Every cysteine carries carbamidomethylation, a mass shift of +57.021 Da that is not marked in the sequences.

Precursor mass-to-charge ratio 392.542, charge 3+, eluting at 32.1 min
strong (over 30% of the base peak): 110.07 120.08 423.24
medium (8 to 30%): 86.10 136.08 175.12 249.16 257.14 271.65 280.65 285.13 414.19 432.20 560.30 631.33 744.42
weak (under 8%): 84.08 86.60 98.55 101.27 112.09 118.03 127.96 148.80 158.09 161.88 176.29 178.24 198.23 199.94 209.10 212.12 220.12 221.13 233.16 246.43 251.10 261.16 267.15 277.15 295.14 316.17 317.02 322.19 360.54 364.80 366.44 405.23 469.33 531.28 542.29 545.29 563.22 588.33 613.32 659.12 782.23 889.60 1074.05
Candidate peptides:
#1 HFFLAHTFR (99%)
Elemental formula: C58H78N16O11 | Neutral mass: 1174.604 Da | Stretches of unproven order: H1-F2
Ions assigned:
175.12 → y1
322.19 → y2
423.24 → y3
560.30 → y4
280.65 → y4^2
631.33 → y5
316.17 → y5^2
744.42 → y6
285.13 → b2
432.20 → b3
545.29 → b4
158.09 → y1-NH3
405.23 → y3-H2O
542.29 → y4-H2O
271.65 → y4-H2O^2
613.32 → y5-H2O
414.19 → b3-H2O
257.14 → a2
209.10 → internal AH
233.16 → internal FL-CO
261.16 → internal FL
267.15 → internal FF-CO
295.14 → internal FF
86.10 → immonium L/I
110.07 → immonium H
112.09 → immonium R-NH3
120.08 → immonium F

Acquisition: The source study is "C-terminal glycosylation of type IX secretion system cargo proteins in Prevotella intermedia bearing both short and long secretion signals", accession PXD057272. The sample was obtained from Prevotella intermedia ATCC 25611 = DSM 20706. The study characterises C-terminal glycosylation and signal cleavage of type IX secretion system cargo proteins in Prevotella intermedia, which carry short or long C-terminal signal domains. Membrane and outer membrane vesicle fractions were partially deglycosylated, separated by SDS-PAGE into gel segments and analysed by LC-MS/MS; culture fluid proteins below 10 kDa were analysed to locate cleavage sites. Proteins were proteolysed with trypsin. The mass spectrometer was Orbitrap Fusion Lumos.